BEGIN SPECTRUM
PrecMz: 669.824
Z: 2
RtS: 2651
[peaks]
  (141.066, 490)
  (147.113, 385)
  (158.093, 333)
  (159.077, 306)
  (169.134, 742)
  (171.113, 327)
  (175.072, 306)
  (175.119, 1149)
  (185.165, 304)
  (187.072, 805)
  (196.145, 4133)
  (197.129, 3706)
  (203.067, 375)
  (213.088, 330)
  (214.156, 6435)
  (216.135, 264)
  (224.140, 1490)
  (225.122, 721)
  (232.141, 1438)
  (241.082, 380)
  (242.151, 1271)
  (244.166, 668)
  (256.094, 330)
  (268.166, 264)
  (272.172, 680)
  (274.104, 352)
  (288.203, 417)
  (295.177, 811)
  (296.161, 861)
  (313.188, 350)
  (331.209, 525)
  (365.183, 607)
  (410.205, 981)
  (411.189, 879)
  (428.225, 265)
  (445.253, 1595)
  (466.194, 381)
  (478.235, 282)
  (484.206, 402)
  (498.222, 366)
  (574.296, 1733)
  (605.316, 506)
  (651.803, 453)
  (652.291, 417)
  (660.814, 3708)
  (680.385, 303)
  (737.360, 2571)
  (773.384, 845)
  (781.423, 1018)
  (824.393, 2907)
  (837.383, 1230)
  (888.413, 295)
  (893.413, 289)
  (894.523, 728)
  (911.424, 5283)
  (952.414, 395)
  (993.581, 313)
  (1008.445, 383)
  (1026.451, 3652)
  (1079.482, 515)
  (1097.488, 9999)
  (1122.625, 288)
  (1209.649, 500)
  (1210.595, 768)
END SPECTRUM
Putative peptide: QIADSSYENVGR (strong, 90%)
Modifications: none | Explained intensity: 69% | Precursor neutral mass: 1337.633 Da | Stretches of unproven order: Q1-I2
Assignments: {"158.093": "y1-NH3", "159.077": "int. AD-CO", "175.072": "int. SS", "175.119": "y1", "187.072": "int. AD", "203.067": "int. DS", "214.156": "a2", "224.140": "b2-H2O", "225.122": "b2-NH3", "232.141": "y2", "242.151": "b2", "256.094": "int. ADS-H2O", "274.104": "int. ADS", "295.177": "b3-H2O", "296.161": "b3-NH3", "313.188": "b3", "331.209": "y3", "410.205": "b4-H2O", "411.189": "b4-NH3", "428.225": "y4-NH3", "445.253": "y4", "498.222": "b5-NH3", "574.296": "y5", "660.814": "prec-H2O²⁺", "737.360": "y6", "824.393": "y7", "893.413": "y8-H2O", "911.424": "y8", "1026.451": "y9", "1079.482": "y10-H2O", "1097.488": "y10"}

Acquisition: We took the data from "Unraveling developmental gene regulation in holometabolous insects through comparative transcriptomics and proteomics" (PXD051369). The material is from Bombyx mori. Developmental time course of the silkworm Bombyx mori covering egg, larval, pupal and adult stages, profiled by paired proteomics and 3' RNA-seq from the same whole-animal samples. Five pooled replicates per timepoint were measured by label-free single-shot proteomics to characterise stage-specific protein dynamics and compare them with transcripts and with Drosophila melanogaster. Sample conditions: material: whole animal; time: pupa, day 3 post-pupation; stage: pupa. Digestion of the proteins employed trypsin. Acquisition: HCD on Orbitrap Exploris 480.